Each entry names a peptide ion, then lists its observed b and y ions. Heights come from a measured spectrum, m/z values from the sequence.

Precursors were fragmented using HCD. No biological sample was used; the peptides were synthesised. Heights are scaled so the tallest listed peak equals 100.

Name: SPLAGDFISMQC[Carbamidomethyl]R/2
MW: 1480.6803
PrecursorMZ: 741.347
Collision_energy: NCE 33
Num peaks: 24
175.1190 17 y1+
185.0921 92 b2+
298.1761 88 b3+
335.1496 11 y2+
369.2133 32 b4+
463.2082 13 y3+
541.2617 13 b6+
557.2444 1 y9++
592.7630 1 y10++
594.2487 17 y4+
649.3050 1 y11++
681.2807 75 y5+
688.3301 5 b7+
697.8314 8 y12++
794.3647 36 y6+
801.4141 2 b8+
888.4462 1 b9+
941.4332 61 y7+
1056.4601 22 y8+
1113.4816 100 y9+
1184.5187 89 y10+
1297.6028 28 y11+
1307.5759 1 b12+
1394.6555 1 y12+

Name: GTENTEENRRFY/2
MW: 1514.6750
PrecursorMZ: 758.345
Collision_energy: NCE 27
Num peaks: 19
159.0764 9 b2+
182.0812 7 y1+
288.1190 3 b3+
329.1496 9 y2+
442.7223 27 y6++
485.2507 13 y3+
503.2096 8 b5+
507.2436 6 y7++
557.7675 12 y8++
594.2736 61 b10++
614.7889 100 y9++
632.2522 3 b6+
641.3518 2 y4+
667.8078 25 b11++
679.3102 9 y10++
755.3947 28 y5+
761.2948 6 b7+
884.4373 9 y6+
1031.4388 13 b9+

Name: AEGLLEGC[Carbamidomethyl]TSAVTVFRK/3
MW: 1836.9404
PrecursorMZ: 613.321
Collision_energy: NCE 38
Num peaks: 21
147.1128 4 y1+
201.0870 91 b2+
258.1085 100 b3+
303.2139 11 y2+
371.1925 9 b4+
375.2371 3 y6++
450.2823 27 y3+
504.7955 3 y9++
549.3508 28 y4+
584.8108 2 y10++
613.3215 13 y11++
650.3984 89 y5+
677.8428 10 y12++
734.3848 7 y13++
749.4669 64 y6+
820.5040 47 y7+
907.5359 70 y8+
1008.5837 64 y9+
1168.6143 15 y10+
1225.6357 46 y11+
1354.6783 16 y12+

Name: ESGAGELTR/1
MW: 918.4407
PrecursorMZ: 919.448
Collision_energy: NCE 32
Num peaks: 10
175.1190 99 y1+
274.1034 14 b3+
276.1666 14 y2+
389.2507 59 y3+
402.1619 11 b5+
518.2933 11 y4+
531.2045 32 b6+
644.2886 13 b7+
703.3734 14 y7+
790.4053 100 y8+